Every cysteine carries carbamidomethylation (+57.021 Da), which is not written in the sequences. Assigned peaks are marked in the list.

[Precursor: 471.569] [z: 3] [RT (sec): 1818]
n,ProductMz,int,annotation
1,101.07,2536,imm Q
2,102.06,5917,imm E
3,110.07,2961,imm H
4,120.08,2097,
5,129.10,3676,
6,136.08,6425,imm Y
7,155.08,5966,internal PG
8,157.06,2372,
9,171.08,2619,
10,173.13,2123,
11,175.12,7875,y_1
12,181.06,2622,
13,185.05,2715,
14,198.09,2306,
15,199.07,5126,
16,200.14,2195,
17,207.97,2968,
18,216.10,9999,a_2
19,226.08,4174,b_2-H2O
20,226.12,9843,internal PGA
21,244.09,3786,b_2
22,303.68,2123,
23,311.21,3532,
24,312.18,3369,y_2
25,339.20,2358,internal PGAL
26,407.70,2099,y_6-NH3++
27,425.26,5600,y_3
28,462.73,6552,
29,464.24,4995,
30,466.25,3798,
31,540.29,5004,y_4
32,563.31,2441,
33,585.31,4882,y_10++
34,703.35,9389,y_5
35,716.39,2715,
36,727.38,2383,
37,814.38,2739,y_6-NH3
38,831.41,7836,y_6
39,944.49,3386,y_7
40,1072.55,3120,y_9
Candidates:
#1 NEPGALQYDLHR | 99%
PTMs: none
Explained intensity: 65%
Bond coverage: 9 of 11
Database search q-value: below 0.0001

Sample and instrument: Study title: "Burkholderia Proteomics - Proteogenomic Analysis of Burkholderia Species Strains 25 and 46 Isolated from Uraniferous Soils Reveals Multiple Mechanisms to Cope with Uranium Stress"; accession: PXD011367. Organism(s): Burkholderia sp. H5.7(2011). Sample conditions: strain: SRS-46; genome: SAMN08567954; material: cells; treatment: untreated (no uranium); dose: 0 µM uranium; time: 1 day; medium: 4 M medium with 0.04% yeast extract. The digest was prepared with trypsin. Instrument for these spectra: Q Exactive.